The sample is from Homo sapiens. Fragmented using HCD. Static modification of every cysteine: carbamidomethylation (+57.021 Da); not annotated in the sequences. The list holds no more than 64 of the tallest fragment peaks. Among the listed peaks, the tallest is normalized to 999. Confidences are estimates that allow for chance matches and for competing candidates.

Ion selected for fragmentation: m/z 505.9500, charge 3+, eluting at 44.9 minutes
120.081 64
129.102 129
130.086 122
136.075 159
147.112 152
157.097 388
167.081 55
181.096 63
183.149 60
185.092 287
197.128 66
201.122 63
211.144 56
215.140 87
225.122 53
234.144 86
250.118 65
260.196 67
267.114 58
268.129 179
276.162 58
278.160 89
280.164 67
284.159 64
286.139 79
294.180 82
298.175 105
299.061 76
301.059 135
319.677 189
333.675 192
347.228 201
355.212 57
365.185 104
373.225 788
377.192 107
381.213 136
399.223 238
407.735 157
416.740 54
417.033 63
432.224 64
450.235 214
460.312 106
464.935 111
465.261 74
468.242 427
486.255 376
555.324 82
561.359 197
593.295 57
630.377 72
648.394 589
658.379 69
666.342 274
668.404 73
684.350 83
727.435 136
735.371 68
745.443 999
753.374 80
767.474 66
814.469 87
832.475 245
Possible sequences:
1. SPLTSPTSPSTLSLK (confidence 85%)
2. anything else (confidence 15%)
Modified residues: none
Elemental formula: C66H114N16O24
Calculated mass: 1514.8192 Da
Mass error: +5.9 ppm
Neutral mass: 1514.828 Da
What each peak is:
* 129.102 = y1-H2O
* 130.086 = y1-NH3
* 147.112 = y1
* 157.097 = a2
* 167.081 = b2-H2O
* 183.149 = internal-PL-CO
* 185.092 = b2
* 197.128 = internal-LT-H2O
* 201.122 = internal-LS
* 211.144 = internal-PL
* 215.140 = internal-LT
* 260.196 = y2
* 268.129 = internal-TSP-H2O
* 280.164 = b3-H2O
* 286.139 = internal-TSP
* 298.175 = b3
* 347.228 = y3
* 373.225 = y7 2+
* 381.213 = b4-H2O
* 399.223 = b4
* 407.735 = y8-H2O 2+
* 416.740 = y8 2+
* 460.312 = y4
* 468.242 = b5-H2O
* 486.255 = b5
* 561.359 = y5
* 630.377 = y6-H2O
* 648.394 = y6
* 666.342 = b7-H2O
* 684.350 = b7
* 727.435 = y7-H2O
* 745.443 = y7
* 753.374 = b8-H2O
* 814.469 = y8-H2O
* 832.475 = y8